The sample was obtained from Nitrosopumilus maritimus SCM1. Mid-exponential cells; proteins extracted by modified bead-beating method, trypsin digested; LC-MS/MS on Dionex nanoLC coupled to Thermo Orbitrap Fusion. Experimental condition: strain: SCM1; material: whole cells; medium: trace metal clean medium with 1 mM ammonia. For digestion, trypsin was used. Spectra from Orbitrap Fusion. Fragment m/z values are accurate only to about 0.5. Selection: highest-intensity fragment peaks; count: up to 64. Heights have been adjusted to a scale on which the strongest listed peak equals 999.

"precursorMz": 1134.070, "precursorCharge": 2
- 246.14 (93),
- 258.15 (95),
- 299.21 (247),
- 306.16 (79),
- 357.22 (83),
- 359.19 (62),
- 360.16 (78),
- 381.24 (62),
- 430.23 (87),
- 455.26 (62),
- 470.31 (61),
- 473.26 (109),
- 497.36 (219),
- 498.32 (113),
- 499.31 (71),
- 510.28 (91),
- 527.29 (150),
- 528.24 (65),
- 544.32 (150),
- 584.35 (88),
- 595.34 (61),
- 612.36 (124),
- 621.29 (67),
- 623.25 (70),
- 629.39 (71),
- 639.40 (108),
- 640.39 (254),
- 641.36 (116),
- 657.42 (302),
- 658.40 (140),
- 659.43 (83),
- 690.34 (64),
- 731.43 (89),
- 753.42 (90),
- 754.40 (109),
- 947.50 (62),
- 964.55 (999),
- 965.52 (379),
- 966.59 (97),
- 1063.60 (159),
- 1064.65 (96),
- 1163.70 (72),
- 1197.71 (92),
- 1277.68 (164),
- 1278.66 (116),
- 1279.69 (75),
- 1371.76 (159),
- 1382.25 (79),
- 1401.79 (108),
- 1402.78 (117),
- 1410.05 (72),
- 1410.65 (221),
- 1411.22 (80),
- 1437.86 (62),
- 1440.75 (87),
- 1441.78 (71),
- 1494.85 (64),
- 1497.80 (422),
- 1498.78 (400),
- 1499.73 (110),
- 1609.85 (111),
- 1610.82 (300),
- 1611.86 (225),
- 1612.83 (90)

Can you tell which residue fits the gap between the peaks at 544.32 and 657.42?
The spacing of 113.10 matches leucine or isoleucine (L/I), whose residue mass is 113.08.

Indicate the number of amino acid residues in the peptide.
Residues: 20.

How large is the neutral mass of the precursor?
The value is 2266.125 Da, the product of (m/z − 1.00728) and 2.

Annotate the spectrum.
b3 299.21
y3 381.24
b4 430.23
y4 510.28
b5-17 527.29
b5-17+i 528.24
b5 544.32
y5-18 621.29
a6 629.39
y5 or b6-18 639.40
b6-17 640.39
b6-17+i 641.36
b6 657.42
b6+i 658.40
b7-17 753.42
y6 754.40
y8-17 947.50
y8 964.55
y8+i 965.52
y9 1063.60
y9+i 1064.65
y11 1277.68
y11+i 1278.66
y12 1440.75
y12+i 1441.78
y13 1497.80
y13+i 1498.78
y14 1610.82

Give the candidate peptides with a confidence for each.
ALNMNIIGYDVVPIDEEFSK
Assignment confidence: 99%

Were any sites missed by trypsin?
Count: 0.

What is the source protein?
D-isomer specific 2-hydroxyacid dehydrogenase NAD-binding (Nmar_1258, A9A1H5), residues 164 to 183.

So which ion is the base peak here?
The ion observed at m/z 964.55 is y8. It represents the last 8 residues (PIDEEFSK), charge 1+.

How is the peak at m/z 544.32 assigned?
m/z 544.32 corresponds to b5, i.e. the first 5 residues (ALNMN), charge 1+.